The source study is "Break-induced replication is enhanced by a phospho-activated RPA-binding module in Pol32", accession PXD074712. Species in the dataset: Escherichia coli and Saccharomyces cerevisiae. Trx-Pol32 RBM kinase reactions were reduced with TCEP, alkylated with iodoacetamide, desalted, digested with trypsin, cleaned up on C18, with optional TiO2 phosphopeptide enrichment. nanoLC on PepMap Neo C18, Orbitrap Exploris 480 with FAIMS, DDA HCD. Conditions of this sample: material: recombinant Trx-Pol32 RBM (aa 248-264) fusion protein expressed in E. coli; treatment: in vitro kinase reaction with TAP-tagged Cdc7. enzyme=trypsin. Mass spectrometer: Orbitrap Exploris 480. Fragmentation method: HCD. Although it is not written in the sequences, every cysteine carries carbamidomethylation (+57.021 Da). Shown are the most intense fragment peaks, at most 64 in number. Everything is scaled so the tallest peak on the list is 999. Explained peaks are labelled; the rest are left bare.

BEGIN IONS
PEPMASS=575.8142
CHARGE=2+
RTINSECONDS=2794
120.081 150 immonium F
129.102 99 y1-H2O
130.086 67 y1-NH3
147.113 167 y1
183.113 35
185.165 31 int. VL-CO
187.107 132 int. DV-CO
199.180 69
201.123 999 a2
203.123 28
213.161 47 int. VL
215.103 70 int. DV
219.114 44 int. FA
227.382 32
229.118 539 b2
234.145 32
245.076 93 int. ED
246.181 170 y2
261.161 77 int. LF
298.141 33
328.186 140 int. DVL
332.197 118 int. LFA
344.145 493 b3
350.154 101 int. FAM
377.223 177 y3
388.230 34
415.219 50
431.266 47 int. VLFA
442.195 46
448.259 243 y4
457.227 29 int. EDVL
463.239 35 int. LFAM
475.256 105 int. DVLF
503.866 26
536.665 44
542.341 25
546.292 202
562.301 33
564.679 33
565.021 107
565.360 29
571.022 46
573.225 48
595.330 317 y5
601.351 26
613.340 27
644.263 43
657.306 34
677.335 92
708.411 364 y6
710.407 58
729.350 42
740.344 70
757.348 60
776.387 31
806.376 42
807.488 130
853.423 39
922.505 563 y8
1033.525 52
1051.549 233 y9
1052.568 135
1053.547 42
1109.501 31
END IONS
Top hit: VEDVLFAMVK [very strong, 99%]
Modified residues: none; Calculated mass: 1149.6104 Da; Precursor error: +3.0 ppm; Intensity explained: 75%; Backbone bonds with an ion: 9 of 9; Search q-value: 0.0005; Source protein: Uncharacterized protein YjbR (yjbR, P0AF51); Species: Escherichia coli; Precursor neutral mass: 1149.614 Da; Order not fixed by the main ion series: none